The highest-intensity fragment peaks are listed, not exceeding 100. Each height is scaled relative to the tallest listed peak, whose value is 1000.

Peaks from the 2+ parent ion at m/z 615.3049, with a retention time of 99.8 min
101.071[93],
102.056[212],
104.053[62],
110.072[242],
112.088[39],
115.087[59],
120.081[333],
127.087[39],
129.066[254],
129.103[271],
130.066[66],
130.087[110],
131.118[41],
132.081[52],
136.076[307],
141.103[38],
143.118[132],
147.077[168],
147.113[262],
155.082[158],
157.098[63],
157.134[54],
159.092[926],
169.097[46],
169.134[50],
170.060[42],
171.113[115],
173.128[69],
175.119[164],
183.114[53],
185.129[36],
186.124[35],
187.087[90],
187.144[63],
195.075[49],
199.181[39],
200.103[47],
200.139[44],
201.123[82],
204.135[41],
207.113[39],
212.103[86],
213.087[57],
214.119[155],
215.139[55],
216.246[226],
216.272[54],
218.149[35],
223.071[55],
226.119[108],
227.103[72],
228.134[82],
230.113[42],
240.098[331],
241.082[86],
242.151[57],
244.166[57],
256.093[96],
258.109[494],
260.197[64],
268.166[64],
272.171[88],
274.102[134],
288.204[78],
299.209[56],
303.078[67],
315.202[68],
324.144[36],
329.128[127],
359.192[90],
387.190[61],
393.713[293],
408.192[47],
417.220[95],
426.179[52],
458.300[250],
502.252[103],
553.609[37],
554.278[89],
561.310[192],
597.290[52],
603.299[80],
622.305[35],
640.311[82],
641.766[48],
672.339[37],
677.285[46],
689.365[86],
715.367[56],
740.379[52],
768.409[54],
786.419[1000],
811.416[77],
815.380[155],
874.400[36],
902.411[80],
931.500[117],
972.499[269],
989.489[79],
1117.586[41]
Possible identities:
1. EQWPQCPTIK - 99%
Elemental formula: C55H84N14O16S
Precursor error: +3.4 ppm
Intensity explained: 47%
Organism: Homo sapiens
Observed mass: 1228.595 Da
Assignments:
101.071	imm(Q)
102.056	a1
129.103	y1-18
130.087	y1-17
147.113	y1
159.092	imm(W)
187.144	int. TI-28
215.139	int. TI
226.119	int. PQ
230.113	a2
240.098	b2-18
241.082	b2-17
258.109	b2
260.197	y2
329.128	int. PQC
393.713	y7(2+)
426.179	b3-18
458.300	y4
561.310	y5
640.311	int. PQCPTI
672.339	y6-17
689.365	y6
768.409	y7-18
786.419	y7
972.499	y8

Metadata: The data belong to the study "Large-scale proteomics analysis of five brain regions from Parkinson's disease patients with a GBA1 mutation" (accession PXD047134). The sample is from Homo sapiens. Tissue lysed in 5% SDS, S-Trap digestion with trypsin, nanoUPLC C18 (T3 HSS) 150 min gradient, Q Exactive HFX, data-dependent acquisition Top20. Sample details: material: brain tissue; clinical group: idiopathic Parkinson's disease. Protein cleavage by trypsin. Fragmentation was carried out by HCD.